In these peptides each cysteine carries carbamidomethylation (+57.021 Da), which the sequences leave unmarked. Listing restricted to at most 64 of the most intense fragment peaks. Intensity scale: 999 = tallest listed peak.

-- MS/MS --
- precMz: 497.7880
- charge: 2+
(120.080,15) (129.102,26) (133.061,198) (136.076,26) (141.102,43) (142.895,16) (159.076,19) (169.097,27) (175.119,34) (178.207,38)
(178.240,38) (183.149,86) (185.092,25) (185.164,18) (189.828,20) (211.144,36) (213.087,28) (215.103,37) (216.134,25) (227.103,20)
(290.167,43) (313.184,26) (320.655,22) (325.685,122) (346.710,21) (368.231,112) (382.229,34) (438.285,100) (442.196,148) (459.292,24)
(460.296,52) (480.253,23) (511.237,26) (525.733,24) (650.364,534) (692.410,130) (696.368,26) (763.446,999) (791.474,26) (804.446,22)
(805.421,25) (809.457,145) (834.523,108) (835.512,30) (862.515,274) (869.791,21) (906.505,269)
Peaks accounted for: {"y1": 133.06, "a2": 141.10, "b2": 169.10, "internal PI-CO": 183.15, "internal PD-CO": 185.09, "internal PI": 211.14, "internal PD": 213.09, "y2-NH3": 215.10, "b6(2+)": 325.69, "b7(2+)": 382.23, "b4": 438.29, "b6": 650.36, "internal PIRPDL": 692.41, "y6-NH3": 696.37, "b7": 763.45, "y7-NH3": 809.46, "a8": 834.52, "b8": 862.52, "y8-NH3": 906.51}
Interpretation: APIRPDLVN
Probability correct: 0.98
Modifications: none | Elemental formula: C44H75N13O13 | Calculated monoisotopic mass: 993.5607 Da | Precursor error: +0.7 ppm | Bonds covered: 5 of 8 | Precursor neutral mass: 993.561 Da | Residues whose order the peaks leave open: A1-P2, I3-R4, P5-D6

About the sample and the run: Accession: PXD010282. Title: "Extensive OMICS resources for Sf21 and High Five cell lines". Species in the dataset: Spodoptera frugiperda and Trichoplusia ni. Sample conditions: strain: High Five; material: cells; extract: tryptic peptides, high pH reversed-phase prefractionated; method: MaxQuant Andromeda peak list, HCD FTMS. Proteolysis was carried out with trypsin. Fragment m/z values are singly charged equivalents where a charge could be assigned, and as recorded otherwise.